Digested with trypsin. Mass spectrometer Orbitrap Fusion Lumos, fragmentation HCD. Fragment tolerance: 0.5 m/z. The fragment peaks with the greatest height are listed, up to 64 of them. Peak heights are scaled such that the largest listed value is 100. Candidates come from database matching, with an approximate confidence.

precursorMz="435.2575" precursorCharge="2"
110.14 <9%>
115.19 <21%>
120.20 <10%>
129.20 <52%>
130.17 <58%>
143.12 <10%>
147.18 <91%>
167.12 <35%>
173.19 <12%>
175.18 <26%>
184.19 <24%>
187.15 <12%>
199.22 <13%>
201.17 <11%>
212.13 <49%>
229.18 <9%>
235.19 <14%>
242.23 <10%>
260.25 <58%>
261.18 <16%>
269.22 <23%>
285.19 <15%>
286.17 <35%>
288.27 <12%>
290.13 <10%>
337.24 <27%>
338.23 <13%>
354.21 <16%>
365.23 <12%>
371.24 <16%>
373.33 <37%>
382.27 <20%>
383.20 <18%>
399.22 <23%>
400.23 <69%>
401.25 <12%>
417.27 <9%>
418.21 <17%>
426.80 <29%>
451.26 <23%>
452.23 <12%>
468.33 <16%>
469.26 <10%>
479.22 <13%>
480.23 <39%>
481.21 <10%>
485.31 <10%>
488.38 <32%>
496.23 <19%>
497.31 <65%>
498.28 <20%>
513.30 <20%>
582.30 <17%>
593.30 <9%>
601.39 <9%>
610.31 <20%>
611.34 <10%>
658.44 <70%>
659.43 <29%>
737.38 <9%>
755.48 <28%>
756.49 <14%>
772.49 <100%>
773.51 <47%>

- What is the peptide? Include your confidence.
  PNGLDILK [99%]

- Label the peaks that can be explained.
  y7	772.49
y1	147.18
y6	658.44
b5	497.31
y2	260.25
y1-NH3	130.17
y1-H2O	129.20
b2	212.13
y7 M+1	773.51
b5-NH3	480.23
y3	373.33
y4	488.38
y6 M+1	659.43
y7-NH3	755.48
a2	184.19
b3	269.22
b5 M+1	498.28
b6	610.31
b4	382.27
y7-NH3 M+1	756.49
b4-NH3	365.23
y2-H2O	242.23
b6 M+1	611.34
b5-NH3 M+1	481.21
y5	601.39
b6-NH3	593.30

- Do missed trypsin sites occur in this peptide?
  No.